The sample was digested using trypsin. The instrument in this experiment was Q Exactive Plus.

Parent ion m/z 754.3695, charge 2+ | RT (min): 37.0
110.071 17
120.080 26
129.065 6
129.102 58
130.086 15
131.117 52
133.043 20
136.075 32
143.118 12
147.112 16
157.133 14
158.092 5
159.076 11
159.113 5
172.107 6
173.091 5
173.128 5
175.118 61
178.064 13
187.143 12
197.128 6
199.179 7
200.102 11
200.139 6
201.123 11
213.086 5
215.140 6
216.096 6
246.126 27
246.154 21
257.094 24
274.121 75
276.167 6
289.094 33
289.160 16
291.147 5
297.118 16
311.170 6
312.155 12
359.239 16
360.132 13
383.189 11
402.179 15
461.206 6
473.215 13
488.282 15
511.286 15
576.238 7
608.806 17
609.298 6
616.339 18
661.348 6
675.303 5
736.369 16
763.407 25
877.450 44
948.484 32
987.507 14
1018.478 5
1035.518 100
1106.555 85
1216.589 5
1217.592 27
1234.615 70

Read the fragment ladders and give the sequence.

Since the precursor at m/z 754.3695 has charge 2+, its neutral mass is 1506.724 Da.

y series, C-terminal residue first, counted from water plus a proton (19.018):
y1 175.118: +156.100 = R
y2 246.154: +71.036 = A
y3 359.239: +113.085 = L/I
y4 488.282: +129.043 = E
y5 616.339: +128.057 = Q
y6 763.407: +147.068 = F
y7 877.450: +114.043 = N
y8 948.484: +71.034 = A
y9 1035.518: +87.034 = S
y10 1106.555: +71.037 = A
y11 1234.615: +128.060 = Q
From the last y ion to the whole peptide (MH+): 273.12 = tentatively C(+57.02) + L/I, or S + W, order unknown

b series | from N-terminus | start H+ (1.007):
b2 274.121: +273.114 = tentatively C(+57.02) + L/I, or S + W, order unknown
b3 402.179: +128.058 = Q
b4 473.215: +71.036 = A

These singly charged ions give only part of the sequence: [273.114]QASANFQELAR. Mass does not tell L from I, so L stands for either.

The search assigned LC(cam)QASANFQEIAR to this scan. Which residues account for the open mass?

273.114: LC(cam), 273.115 by calculation
Peptide mass: 1506.725 Da (calculated).

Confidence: very strong
Matched peaks:
1035.518,y9
1106.555,y10
274.121,b2
1234.615,y11
175.118,y1
877.450,y7
289.094,int(C(cam)Q)
948.484,y8
246.126,a2
1217.592,y11-17
120.080,Imm-F
763.407,y6
246.154,y2
133.043,Imm-C(cam)
616.339,y5
608.806,y11-18^2+
359.239,y3
402.179,b3
488.282,y4
360.132,int(C(cam)QA)
473.215,b4
200.102,int(QA)
159.076,int(AS)
172.107,int(QA-28)
609.298,y11-17^2+
158.092,y1-17